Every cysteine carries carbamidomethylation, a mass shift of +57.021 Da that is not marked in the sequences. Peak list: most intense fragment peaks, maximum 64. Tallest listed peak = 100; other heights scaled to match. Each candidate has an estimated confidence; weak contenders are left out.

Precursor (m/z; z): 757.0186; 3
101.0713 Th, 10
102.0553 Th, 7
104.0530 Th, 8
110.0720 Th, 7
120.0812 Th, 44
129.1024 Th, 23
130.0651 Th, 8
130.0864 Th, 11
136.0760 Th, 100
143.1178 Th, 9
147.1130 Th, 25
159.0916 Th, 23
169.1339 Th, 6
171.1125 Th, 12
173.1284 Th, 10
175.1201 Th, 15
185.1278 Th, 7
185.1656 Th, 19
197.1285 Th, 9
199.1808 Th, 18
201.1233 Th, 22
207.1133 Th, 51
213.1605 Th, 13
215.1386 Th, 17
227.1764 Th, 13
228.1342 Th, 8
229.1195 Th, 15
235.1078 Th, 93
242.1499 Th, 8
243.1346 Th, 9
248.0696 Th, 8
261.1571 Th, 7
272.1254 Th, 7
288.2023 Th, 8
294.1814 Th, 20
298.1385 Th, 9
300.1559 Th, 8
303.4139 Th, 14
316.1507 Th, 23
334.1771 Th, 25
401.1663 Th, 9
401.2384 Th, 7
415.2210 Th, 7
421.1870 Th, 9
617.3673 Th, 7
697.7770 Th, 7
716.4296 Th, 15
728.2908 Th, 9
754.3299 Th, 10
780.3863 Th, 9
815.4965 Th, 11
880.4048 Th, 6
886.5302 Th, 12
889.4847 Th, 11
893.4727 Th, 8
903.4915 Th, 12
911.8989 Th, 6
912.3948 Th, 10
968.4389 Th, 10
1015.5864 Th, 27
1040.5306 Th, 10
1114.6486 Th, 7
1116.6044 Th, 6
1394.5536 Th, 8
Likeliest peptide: YAVLSDILGDEDHLGDM(+15.99)DFK
Probability: 0.90
Alternative assignments: nothing close
Molecular formula: C99H149N23O36S
Calculated mass: 2268.0256 Da
Error: +3.7 ppm
Intensity explained: 66%
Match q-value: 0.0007
Observed mass: 2268.034 Da
Residues the ladder does not order: Y1-A2, S5-I7, G9-H13, G15-D18
Assigned peaks: 102.0553 [imm(E)], 104.0530 [imm(M)], 110.0720 [imm(H)], 120.0812 [imm(F)], 129.1024 [y1-H2O+], 130.0864 [y1-NH3+], 136.0760 [imm(Y)], 143.1178 [int AV-CO], 147.1130 [y1+], 171.1125 [int AV], 173.1284 [int LS-CO], 185.1656 [int VL-CO], 199.1808 [int IL-CO], 201.1233 [int LS], 207.1133 [a2+], 213.1605 [int VL], 227.1764 [int IL], 229.1195 [int DI], 235.1078 [b2+], 294.1814 [y2+], 298.1385 [int LSD-H2O], 316.1507 [int LSD], 334.1771 [b3+], 415.2210 [int VLSD], 421.1870 [y7++], 697.7770 [y12++], 728.2908 [y6+], 754.3299 [y13++], 911.8989 [y16++], 912.3948 [y16++ M+1], 968.4389 [y17++], 1394.5536 [y12+]

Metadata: Protein cleavage by trypsin. Peptide fragmentation: HCD.